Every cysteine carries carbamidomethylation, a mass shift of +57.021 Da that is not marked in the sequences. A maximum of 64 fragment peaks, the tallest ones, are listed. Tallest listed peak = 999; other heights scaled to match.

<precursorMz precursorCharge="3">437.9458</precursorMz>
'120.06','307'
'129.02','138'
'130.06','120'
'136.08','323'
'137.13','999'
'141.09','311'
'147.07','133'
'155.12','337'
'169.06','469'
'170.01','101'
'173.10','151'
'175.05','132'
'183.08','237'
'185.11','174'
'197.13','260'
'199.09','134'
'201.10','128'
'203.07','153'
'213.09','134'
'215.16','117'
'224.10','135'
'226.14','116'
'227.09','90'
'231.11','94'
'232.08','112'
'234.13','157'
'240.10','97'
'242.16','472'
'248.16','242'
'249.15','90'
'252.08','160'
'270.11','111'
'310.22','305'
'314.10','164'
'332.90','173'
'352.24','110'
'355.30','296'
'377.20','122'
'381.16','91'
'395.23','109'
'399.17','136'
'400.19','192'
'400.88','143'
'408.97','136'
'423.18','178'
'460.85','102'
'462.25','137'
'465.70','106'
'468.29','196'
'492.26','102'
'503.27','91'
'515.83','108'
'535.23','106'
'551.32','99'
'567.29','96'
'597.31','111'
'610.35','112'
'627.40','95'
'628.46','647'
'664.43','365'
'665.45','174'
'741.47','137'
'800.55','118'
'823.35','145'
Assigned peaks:
- y1-H2O, 137.13
- y1, 155.12
- y2-H2O, 224.10
- y2, 242.16
- y6^2, 332.90
- y3, 355.30
- y7^2, 400.88
- y4, 468.29
- y9^2, 515.83
- y10^2, 551.32
- y5, 567.29
- y6, 664.43
- y6+i, 665.45
- y7, 800.55
Best hit: LPATEK(+8)PVLLSK(+8) [99%]
PTMs: a heavy SILAC label on K6 and a heavy SILAC label on K12 | Calculated monoisotopic mass: 1310.8144 Da | Mass error: +0.9 ppm | Share of listed intensity explained: 31% | Cleavages seen: 9 of 11 | Protein match: Hypoxia up-regulated protein 1 (HYOU1, Q9Y4L1) | Organism: Homo sapiens | Neutral mass: 1310.816 Da | Stretches of unproven order: L1-P2, T4-E5

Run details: Source organism: Homo sapiens. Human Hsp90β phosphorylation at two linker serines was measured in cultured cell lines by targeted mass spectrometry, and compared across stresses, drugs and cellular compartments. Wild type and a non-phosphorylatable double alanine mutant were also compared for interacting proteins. Instrument of acquisition: Orbitrap Fusion. Fragment tolerance: 0.5 m/z.